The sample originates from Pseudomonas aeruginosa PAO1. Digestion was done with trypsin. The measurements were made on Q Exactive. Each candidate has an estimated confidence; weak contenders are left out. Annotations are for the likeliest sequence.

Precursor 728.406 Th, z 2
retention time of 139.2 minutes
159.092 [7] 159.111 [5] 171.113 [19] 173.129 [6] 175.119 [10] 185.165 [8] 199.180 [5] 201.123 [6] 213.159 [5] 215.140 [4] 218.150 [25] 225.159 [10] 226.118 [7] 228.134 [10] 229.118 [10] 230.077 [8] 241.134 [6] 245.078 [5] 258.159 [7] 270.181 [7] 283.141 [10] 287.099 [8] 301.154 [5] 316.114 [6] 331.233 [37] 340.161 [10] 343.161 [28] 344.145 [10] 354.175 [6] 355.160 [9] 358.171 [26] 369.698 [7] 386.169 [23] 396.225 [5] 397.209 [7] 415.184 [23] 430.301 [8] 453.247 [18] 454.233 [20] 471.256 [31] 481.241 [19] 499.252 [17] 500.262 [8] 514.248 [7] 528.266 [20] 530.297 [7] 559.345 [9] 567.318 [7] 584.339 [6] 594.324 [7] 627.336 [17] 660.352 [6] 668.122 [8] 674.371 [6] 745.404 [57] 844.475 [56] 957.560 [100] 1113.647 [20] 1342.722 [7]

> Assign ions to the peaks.
218.150: y2 +AK, 331.233: y3 +L, 430.301: y4 +V, 559.345: y5 +E, 674.371: y6 +D, 745.404: y7 +A, 844.475: y8 +V, 957.560: y9 +L, 1113.647: y11 +GV, 1342.722: y14 +GGD, 171.113: b2 +LG, 228.134: b3 +G, 343.161: b4 +D, 499.252: b6 +GV, 201.123: y2-NH3, 481.241: b6-H2O, 594.324: b7-H2O, 471.256: a6, 185.165: int VL-CO, 213.159: int VL, 229.118: int EV, 230.077: int GGD, 245.078: int DE, 270.181: int GVL, 287.099: int GGDG, 316.114: int ADE, 344.145: int DEV, 415.184: int VADE

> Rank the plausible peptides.
LGGDGVLVADEVLAK, probability 99%

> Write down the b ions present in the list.
b2, b3, b4 and b6.

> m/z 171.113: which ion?
The peak at m/z 171.113 comes from b2, that is, the first 2 residues (LG), charge 1+.

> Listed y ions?
y2, y3, y4, y5, y6, y7, y8, y9, y11 and y14.